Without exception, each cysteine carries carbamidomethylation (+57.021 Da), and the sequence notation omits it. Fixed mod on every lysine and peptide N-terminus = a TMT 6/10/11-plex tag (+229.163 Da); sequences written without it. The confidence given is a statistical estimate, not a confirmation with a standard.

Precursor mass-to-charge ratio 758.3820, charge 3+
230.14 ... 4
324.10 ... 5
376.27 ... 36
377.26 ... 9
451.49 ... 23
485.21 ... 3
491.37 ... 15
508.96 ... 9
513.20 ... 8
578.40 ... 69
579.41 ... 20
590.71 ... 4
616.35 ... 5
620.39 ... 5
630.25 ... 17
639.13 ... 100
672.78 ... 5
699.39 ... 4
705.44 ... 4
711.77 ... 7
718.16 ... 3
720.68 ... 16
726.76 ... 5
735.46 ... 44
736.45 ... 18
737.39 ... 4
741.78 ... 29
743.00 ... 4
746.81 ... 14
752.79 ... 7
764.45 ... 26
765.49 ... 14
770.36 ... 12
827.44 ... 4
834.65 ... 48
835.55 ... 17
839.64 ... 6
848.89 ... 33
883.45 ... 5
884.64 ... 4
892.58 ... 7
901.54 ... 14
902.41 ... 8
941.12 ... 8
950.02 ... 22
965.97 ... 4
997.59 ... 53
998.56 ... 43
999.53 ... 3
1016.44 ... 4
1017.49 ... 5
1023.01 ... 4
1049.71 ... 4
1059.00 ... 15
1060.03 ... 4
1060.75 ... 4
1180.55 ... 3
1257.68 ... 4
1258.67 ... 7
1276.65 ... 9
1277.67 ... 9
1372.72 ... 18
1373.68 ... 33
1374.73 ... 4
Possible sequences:
1) NYLDVYPYDHWSDK	0.99
Modifications: only the fixed ones; Monoisotopic mass: 2272.1206 Da; Mass error: +1.6 ppm; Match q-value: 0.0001; Protein match: DNA topoisomerase 3-alpha (TOP3A, Q13472); Residues: 476-489; Measured neutral mass: 2272.124 Da; Residues the ladder does not order: N1-L3, P7-Y8
Peak identities: 639.13 y8++ | 578.40 y3 | 997.59 b6 | 834.65 b5 | 735.46 b4 | 998.56 b6 M+1 | 376.27 y1 | 848.89 b11++ | 764.45 y4 | 451.49 y5++ | 579.41 y3 M+1 | 1372.72 b9 | 736.45 b4 M+1 | 835.55 b5 M+1 | 720.68 y9++ | 491.37 y2 | 765.49 y4 M+1 | 901.54 y5 | 770.36 y10++ | 377.26 y1 M+1 | 1276.65 y8 | 1277.67 y8 M+1 | 508.96 y6++ | 902.41 y5 M+1 | 1258.67 y8-H2O | 839.64 b11-H2O++ | 620.39 b3 | 1257.68 b8 | 1016.44 y6 | 827.44 y11++

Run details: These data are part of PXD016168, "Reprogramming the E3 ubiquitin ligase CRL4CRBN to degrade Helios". Taxonomy: Homo sapiens. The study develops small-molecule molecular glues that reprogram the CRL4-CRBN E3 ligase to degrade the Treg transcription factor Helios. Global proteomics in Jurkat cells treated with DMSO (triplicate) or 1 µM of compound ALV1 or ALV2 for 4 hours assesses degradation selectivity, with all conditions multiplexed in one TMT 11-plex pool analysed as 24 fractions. Sample details: run type: fraction series; strain: Jurkat; material: cells; health: T-cell acute lymphoblastic leukemia cell line; time: 4 hours; tmt channels: vehicle (DMSO) x3, ALV1 1 µM, ALV2 1 µM; fraction: 10. The proteins were cleaved with trypsin. Mass spectrometer: Orbitrap Fusion Lumos. Fragmentation method: CID. Fragments were measured at unit resolution, so match them within 0.5 m/z.